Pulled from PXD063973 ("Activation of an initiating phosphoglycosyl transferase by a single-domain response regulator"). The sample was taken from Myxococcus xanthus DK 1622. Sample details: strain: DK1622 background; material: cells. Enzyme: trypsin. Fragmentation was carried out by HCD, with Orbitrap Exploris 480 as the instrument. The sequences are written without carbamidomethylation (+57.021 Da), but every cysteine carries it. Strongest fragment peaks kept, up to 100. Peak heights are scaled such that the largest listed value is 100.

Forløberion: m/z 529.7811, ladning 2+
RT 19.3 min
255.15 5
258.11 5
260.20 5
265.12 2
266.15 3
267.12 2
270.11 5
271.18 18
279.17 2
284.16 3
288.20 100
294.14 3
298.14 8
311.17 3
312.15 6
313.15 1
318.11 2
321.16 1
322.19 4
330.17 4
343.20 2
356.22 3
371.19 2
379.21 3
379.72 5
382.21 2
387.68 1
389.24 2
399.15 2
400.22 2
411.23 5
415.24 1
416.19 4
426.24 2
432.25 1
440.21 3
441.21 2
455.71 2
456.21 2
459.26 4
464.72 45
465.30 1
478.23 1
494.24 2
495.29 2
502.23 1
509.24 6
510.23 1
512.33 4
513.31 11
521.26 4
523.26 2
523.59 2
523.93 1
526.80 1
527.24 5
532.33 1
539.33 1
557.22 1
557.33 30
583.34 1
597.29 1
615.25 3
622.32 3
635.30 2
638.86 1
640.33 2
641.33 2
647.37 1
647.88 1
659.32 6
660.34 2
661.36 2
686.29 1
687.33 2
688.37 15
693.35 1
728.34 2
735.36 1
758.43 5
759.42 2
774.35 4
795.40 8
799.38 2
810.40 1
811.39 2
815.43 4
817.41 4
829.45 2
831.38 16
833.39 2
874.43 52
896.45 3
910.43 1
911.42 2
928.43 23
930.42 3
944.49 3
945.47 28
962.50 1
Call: LAGEMPAELK
P(correct): 99%
Modifications: none; Monoisotopic mass: 1057.5478 Da; Error: -0.1 ppm; Cleavages seen: 7 of 9; Source protein: Phosphoribosyl transferase domain protein (MXAN_1075, Q1DDD8); Position in protein: 157-166; Species: Myxococcus xanthus; Cleavage: one end was not made by the enzyme; Stretches of unproven order: P6-A7, L9-K10
Fragment annotation: internal-AGE 258.11; y2 260.20; y5++ 279.17; internal-PAE 298.14; internal-GEM 318.11; a4 343.20; b4 371.19; y3 389.24; internal-PAEL 411.23; b5 502.23; y5 557.33; y6 688.37; y7 817.41; y8 874.43; y9 945.47